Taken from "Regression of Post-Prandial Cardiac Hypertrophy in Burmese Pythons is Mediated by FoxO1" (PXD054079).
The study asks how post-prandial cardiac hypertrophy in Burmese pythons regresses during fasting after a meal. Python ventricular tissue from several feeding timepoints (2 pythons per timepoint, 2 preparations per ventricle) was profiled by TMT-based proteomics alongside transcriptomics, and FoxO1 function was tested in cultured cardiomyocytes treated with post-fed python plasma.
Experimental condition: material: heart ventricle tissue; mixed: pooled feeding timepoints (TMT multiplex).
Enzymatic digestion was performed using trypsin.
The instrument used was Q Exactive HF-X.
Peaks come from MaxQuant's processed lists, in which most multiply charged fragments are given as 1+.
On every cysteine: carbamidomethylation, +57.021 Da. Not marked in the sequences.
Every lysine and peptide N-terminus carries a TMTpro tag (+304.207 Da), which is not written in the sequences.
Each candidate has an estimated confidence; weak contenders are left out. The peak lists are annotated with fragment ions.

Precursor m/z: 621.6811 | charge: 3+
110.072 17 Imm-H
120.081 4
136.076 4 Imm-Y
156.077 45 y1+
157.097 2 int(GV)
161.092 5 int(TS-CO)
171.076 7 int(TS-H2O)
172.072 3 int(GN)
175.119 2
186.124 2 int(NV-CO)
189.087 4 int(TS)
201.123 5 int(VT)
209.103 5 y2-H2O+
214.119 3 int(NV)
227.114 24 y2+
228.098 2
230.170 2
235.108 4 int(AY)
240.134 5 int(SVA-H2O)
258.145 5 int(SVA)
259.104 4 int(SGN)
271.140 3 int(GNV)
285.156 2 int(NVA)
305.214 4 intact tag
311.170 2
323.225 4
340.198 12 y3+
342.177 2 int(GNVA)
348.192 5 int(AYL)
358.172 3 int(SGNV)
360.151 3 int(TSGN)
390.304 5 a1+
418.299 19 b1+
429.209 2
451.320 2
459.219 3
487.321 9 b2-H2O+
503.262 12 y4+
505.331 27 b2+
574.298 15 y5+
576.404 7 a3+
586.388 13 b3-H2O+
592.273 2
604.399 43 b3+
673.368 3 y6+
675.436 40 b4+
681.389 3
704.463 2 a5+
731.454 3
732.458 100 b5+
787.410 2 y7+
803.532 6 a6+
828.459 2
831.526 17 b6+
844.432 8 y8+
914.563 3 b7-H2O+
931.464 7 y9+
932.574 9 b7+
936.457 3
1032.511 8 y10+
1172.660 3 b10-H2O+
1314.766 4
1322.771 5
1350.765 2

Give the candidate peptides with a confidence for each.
{"ISVAGVTSGNVAYLAH": "99%"}

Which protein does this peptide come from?
Aspartate aminotransferase (GOT2, A0A9F2R7H5), residues 402 to 417.

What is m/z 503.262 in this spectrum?
The ion y4+ accounts for m/z 503.262: the last 4 residues (YLAH), charge 1+.

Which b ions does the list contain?
b1, b2, b3, b4, b5, b6 and b7.

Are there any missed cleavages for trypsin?
No site was missed.